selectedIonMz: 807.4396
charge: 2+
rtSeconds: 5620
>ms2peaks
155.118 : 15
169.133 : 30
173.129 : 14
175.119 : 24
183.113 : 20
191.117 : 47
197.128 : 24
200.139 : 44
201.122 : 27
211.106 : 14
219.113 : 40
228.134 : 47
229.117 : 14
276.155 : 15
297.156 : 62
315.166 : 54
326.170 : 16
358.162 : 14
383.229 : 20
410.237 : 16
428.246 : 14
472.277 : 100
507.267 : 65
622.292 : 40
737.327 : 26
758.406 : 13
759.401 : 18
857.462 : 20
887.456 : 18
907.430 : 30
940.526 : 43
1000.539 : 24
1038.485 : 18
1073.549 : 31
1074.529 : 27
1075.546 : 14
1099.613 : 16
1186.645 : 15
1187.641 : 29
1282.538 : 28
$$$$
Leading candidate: LNSILSEVTGQPVEK
Confidence in the match: confident
Modified residues: none
Calculated mass: 1612.8672 Da
Precursor error: -1.6 ppm
Matched intensity: 40%
Bond coverage: 8 of 14
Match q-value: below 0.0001
Taxon: Cupriavidus metallidurans
Peak identities: a2 at 200.139, b2-NH3 at 211.106, b2 at 228.134, y2 at 276.155, b3-H2O at 297.156, b3 at 315.166, PVE internal at 326.170, b4-H2O at 410.237, b4 at 428.246, y4 at 472.277, y7 at 758.406, y8 at 857.462, y10 at 1073.549, y11 at 1186.645

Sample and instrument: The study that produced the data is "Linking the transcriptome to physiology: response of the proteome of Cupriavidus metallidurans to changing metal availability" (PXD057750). The sample was prepared from Cupriavidus metallidurans CH34. Sample details: medium: Tris-buffered mineral salt medium with sodium gluconate. The protease here was trypsin. Spectra from Orbitrap Exploris 480, fragmentation method HCD.